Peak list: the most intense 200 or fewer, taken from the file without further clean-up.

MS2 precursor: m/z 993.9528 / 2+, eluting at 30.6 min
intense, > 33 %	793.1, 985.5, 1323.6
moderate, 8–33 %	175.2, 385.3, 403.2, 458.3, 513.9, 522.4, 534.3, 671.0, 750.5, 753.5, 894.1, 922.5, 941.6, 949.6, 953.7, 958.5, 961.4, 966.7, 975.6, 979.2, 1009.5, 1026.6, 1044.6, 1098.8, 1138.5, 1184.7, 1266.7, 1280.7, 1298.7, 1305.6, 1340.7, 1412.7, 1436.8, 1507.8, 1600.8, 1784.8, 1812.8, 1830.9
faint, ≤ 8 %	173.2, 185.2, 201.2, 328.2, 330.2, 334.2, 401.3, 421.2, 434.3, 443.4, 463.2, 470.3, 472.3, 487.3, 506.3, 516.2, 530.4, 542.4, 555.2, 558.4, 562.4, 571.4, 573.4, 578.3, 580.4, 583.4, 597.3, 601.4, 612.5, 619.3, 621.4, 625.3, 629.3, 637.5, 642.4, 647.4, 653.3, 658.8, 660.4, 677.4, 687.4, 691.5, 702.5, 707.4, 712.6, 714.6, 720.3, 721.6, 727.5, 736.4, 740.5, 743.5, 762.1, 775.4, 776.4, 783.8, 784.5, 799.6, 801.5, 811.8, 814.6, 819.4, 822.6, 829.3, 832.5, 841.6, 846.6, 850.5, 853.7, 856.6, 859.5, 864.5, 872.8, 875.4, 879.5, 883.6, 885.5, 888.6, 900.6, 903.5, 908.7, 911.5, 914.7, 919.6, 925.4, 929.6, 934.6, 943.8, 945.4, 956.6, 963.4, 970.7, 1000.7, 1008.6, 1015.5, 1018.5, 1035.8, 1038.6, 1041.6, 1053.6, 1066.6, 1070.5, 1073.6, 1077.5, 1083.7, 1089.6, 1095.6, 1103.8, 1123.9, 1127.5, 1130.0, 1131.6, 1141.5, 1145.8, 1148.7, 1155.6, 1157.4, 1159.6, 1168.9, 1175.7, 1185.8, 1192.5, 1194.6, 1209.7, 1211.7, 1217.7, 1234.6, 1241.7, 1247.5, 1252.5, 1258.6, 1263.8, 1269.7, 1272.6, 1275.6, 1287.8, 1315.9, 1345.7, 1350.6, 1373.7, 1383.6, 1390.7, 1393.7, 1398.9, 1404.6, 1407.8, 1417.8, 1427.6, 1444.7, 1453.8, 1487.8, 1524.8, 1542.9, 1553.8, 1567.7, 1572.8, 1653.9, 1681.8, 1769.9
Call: SLSDMIGQESGERYQMR (firm)
PTMs: none | Calculated mass: 1985.8935 Da | Bond coverage: 10 of 16 | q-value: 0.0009
What each peak is: 173.2 a2, 175.2 y1, 201.2 b2, 385.3 b4-H2O, 403.2 b4, 434.3 y3, 506.3 a5, 513.9 y8(2+), 516.2 b5-H2O, 534.3 b5, 597.3 y4, 629.3 b6-H2O, 647.4 b6, 671.0 y11(2+), 736.4 y5-NH3, 753.5 y5, 793.1 y13(2+), 832.5 b8, 864.5 y6-H2O, 894.1 y15(2+), 922.5 y7-NH3, 941.6 y16-H2O(2+), 961.4 b9, 1008.6 y8-H2O, 1009.5 y8-NH3, 1026.6 y8, 1138.5 y9-NH3, 1155.6 y9, 1234.6 b12, 1266.7 y10-NH3, 1323.6 y11-NH3, 1340.7 y11, 1373.7 b13-NH3, 1390.7 b13, 1436.8 y12-NH3, 1453.8 y12, 1553.8 b14, 1567.7 y13-NH3, 1769.9 y15-NH3, 1784.8 a16, 1812.8 b16

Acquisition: The sample: run type: fraction series; organism: Candidatus Nanohaloarchaeum antarcticus with Halorubrum lacusprofundi (enrichment co-culture); material: cells (whole cell protein extract); extract: SDS-PAGE gel slice, in-gel trypsin digest; fraction: gel slice below 52 kDa. The digesting enzyme was trypsin. The mass spectrometer used for acquisition was Orbitrap Fusion Lumos. Expect fragment mass errors of up to 0.5 m/z.